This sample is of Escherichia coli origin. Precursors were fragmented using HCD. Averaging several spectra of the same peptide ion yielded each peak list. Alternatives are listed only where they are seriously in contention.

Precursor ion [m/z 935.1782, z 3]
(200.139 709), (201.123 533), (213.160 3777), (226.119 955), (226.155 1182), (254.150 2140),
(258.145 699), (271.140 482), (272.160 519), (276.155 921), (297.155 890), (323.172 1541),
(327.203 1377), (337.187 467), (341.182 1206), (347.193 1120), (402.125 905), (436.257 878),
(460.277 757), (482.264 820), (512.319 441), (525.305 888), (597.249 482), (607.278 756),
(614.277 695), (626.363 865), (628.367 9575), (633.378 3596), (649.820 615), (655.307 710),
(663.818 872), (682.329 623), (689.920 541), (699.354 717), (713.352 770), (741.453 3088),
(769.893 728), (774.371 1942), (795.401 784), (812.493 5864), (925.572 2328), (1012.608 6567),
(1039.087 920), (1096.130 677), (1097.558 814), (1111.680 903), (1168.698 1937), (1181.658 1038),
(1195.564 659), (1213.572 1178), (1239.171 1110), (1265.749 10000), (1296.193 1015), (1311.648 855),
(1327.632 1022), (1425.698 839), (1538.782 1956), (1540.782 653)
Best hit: VLNN[+0.9840]GDLGENKGVNLPGVSIALPALAEK (prob. 0.98)
Mods: deamidation on N4 | Calculated mass: 2802.5127 Da | Bond coverage: 18 of 27 | From protein: Pyruvate kinase I (pykF, P0AD61) | Residues: 146-173 | Protein's organism: Escherichia coli | Stretches of unproven order: V1-L2, G5-D6, G8-V13, P23-A24, E27-K28
Fragment ions:
y13	1265.749
y6	628.367
y10	1012.608
y8	812.493
b2	213.160
y13^2	633.378
y7	741.453
y9	925.572
int PGV	254.150
b15	1538.782
y12	1168.698
b3	327.203
int PGVS	341.182
y3	347.193
y25^2	1239.171
y24^2	1181.658
y26^2	1296.193
y2	276.155
y21^2	1039.087
int NN[+0.9840]GD	402.125
y11	1111.680
int PGVSIA	525.305
b13	1311.648
b14	1425.698
int PALAE	482.264
b14^2	713.352
y4	460.277
b15^2	769.893
y2-H2O	258.145
b6	614.277
b12-NH3	1195.564
y14^2	689.920
int SI	201.123
int SIA	272.160
b6-NH3	597.249
int GVN	271.140